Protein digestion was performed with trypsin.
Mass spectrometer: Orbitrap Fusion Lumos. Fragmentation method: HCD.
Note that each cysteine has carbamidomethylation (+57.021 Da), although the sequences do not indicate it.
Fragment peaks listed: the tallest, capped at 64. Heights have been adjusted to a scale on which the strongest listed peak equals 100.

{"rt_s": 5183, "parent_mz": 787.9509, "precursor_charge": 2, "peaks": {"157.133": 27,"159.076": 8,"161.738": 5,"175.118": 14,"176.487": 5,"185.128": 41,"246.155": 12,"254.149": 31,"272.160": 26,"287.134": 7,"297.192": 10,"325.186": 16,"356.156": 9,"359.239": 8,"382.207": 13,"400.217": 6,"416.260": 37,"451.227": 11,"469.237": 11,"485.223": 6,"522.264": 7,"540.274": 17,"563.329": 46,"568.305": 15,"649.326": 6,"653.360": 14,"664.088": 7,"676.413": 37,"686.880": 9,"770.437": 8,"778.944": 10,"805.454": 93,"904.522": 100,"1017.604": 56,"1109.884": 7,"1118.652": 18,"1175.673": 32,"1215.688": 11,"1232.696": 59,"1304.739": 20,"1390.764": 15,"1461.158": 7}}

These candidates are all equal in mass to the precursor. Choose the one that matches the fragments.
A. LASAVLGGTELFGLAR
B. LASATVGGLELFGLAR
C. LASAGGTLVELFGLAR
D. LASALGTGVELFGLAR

LASAGGTLVELFGLAR, candidate C. Ion matches (b and y): 12 for A, 12 for B, 17 for C and 13 for D.

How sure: almost certain, 99%
Ion assignments: 157.133 = a2; 159.076 = int(AS); 175.118 = y1; 185.128 = b2; 246.155 = y2; 254.149 = b3-H2O; 272.160 = b3; 287.134 = int(ASAG); 325.186 = b4-H2O; 359.239 = y3; 382.207 = b5-H2O; 400.217 = b5; 416.260 = y4; 540.274 = b7-H2O; 563.329 = y5; 653.360 = b8-H2O; 676.413 = y6; 686.880 = y14-H2O^2; 770.437 = b9; 778.944 = precursor-H2O^2; 805.454 = y7; 904.522 = y8; 1017.604 = y9; 1118.652 = y10; 1175.673 = y11; 1232.696 = y12; 1390.764 = y14